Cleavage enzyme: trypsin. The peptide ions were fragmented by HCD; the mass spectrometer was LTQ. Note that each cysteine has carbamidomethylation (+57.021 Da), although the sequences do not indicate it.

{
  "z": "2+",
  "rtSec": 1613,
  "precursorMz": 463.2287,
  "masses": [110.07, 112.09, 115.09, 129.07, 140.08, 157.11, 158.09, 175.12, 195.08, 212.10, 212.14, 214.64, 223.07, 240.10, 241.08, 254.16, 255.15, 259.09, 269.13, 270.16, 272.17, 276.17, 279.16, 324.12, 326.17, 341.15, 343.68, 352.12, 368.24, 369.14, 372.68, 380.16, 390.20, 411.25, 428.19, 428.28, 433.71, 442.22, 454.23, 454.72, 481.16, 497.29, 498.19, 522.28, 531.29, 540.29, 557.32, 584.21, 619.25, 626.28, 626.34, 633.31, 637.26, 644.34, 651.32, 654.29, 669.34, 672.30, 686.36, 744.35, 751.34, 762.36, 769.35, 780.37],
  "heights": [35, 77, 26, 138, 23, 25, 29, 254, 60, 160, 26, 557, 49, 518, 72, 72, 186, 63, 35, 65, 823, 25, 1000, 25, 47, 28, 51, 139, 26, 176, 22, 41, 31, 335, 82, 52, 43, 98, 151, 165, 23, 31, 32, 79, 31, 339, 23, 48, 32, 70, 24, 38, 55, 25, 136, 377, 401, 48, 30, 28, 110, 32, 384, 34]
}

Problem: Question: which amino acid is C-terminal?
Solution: Arginine, written R.

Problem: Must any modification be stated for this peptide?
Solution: Yes, list cyclisation to pyroglutamate on the N-terminus.

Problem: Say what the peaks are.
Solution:
175.12  y1 +R
272.17  y2 +P
428.28  y3 +R
557.32  y4 +E
279.16  y4++
686.36  y5 +E
343.68  y5++
240.10  b2 +[Gln->pyro-Glu]-QQ
369.14  b3 +E
498.19  b4 +E
654.29  b5 +R
751.34  b6 +P
157.11  y1-H2O
158.09  y1-NH3
254.16  y2-H2O
255.15  y2-NH3
411.25  y3-NH3
540.29  y4-NH3
270.16  y4-H2O++
669.34  y5-NH3
223.07  b2-NH3
352.12  b3-NH3
481.16  b4-NH3
637.26  b5-NH3
212.10  a2
341.15  a3
454.23  precursor-H2O++
454.72  precursor-NH3++
241.08  internal EE-H2O
259.09  internal EE
112.09  immonium R-NH3

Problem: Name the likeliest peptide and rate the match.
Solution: [Gln->pyro-Glu]-QQEERPR
How sure: confident

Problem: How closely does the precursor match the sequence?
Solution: The calculated m/z is 463.2279, so the error is +1.6 ppm.